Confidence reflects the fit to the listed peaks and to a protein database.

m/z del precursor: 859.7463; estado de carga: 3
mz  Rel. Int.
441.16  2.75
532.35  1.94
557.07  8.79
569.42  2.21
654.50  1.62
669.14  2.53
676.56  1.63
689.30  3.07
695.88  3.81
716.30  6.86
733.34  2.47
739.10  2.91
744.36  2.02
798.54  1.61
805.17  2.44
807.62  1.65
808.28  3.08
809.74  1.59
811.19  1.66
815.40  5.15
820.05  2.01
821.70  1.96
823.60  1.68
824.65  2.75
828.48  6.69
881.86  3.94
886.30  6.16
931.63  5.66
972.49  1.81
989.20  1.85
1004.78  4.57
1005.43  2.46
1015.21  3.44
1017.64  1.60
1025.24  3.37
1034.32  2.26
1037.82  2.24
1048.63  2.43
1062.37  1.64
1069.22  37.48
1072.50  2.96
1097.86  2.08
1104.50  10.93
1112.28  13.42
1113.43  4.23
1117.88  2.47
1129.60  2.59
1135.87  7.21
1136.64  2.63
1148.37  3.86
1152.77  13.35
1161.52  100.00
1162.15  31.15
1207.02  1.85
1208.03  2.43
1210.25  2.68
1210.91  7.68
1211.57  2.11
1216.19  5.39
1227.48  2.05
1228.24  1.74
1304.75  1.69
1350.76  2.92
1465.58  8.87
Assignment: [Carbamidomethyl]-VVNAPIFHVNSDDPEAVM[Oxidation]YVC[Carbamidomethyl]K
Certainty: 80%
Interpreted peaks: b4 (441.16), y9²⁺ (557.07), y5 (716.30), b13²⁺ (733.34), y6 (815.40), y7 (886.30), b17²⁺ (931.63), b18²⁺ (1004.78), y8 (1015.21), b9 (1034.32), y18²⁺ (1069.22), y19²⁺ (1104.50), y9 (1112.28), y9+i (1113.43), b20²⁺ (1135.87), b10 (1148.37), y20-H2O²⁺ or y20-NH3²⁺ (1152.77), y20²⁺ (1161.52), y21²⁺ (1210.91), b21²⁺ (1216.19), y10 (1227.48), b12 (1350.76), b13 (1465.58)

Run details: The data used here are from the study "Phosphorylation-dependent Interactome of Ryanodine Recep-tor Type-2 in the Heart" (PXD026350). Sample organism: Mus musculus. The sample: material: heart ventricle lysate. Enzymatic digestion was performed using trypsin. Run on LTQ Orbitrap Discovery, fragmented with CID. Fragments were measured at unit resolution, so match them within 0.5 m/z.